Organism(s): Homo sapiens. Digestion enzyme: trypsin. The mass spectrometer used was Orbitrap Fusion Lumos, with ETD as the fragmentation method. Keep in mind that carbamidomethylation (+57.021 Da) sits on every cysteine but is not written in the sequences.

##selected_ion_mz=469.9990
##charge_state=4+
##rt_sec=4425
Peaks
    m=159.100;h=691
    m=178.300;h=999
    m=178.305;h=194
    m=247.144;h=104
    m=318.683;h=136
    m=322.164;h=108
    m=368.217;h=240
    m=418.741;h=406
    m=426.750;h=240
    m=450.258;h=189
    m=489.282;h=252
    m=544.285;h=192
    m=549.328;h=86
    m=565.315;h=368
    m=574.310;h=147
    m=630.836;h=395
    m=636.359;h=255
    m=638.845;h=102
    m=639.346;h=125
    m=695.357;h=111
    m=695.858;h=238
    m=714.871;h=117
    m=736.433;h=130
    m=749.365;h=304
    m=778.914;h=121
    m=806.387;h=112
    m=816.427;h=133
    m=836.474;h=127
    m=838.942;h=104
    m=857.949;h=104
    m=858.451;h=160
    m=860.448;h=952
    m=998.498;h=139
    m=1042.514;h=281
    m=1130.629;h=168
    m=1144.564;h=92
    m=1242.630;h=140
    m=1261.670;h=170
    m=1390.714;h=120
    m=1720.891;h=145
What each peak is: 159.100 = z1, 318.683 = z5^2, 322.164 = z2, 368.217 = z6^2, 418.741 = z7^2, 450.258 = z3, 489.282 = c4, 549.328 = z4, 565.315 = z10^2, 630.836 = z11^2, 636.359 = z5, 695.357 = z12^2, 714.871 = c13^2, 736.433 = z6+H, 749.365 = c6, 778.914 = c14^2, 806.387 = c7, 836.474 = z7, 860.448 = c15^2, 1042.514 = c9, 1130.629 = z10+H, 1242.630 = c11, 1261.670 = z11+H, 1390.714 = z12+H
Potential peptides: {"FVPQEMGVHTVSVKYR": 0.99}
Mods: none
Chemical formula: C85H133N23O23S
Precursor mass error: +0.2 ppm
Intensity explained: 65%
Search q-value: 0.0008
Protein's organism: Homo sapiens
Precursor neutral mass: 1875.967 Da
Order not fixed by the main ion series: F1-Q4, V8-H9